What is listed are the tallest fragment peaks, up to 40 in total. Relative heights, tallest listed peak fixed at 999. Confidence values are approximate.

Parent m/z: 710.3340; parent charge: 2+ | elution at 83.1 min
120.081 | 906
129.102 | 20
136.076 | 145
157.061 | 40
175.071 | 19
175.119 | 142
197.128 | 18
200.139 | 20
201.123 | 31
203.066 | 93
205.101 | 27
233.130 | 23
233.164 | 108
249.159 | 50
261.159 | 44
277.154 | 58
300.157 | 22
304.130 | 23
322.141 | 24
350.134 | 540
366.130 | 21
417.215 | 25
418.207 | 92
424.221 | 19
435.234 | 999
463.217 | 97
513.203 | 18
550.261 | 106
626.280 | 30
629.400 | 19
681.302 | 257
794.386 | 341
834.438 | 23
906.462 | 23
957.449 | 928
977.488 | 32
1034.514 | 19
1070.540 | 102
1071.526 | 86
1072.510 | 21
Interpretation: SDFIYLMDPYR
Match probability: 99%
Other possibilities: none
Calculated monoisotopic mass: 1418.6540 Da
Precursor error: -0.4 ppm
Bond coverage: 8 of 10
Precursor neutral mass: 1418.653 Da
Order taken from the database: S1-D2, P9-Y10
Peak identities: 175.119 -> y1 +R, 435.234 -> y3 +PY, 550.261 -> y4 +D, 681.302 -> y5 +M, 794.386 -> y6 +L, 957.449 -> y7 +Y, 1070.540 -> y8 +I, 203.066 -> b2 +SD, 350.134 -> b3 +F, 463.217 -> b4 +I, 626.280 -> b5 +Y, 418.207 -> y3-NH3, 175.071 -> a2, 322.141 -> a3, 233.164 -> internal FI-CO, 249.159 -> internal IY-CO, 261.159 -> internal FI, 277.154 -> internal IY, 424.221 -> internal FIY, 120.081 -> F immonium, 136.076 -> Y immonium

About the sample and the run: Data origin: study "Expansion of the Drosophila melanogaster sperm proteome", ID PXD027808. The sample is from Drosophila melanogaster. Conditions of this sample: strain: w1118; material: sperm from seminal vesicles; time: 7 days old; medium: cornmeal medium. Cleavage enzyme: trypsin. Tandem mass spectra were obtained on Q Exactive.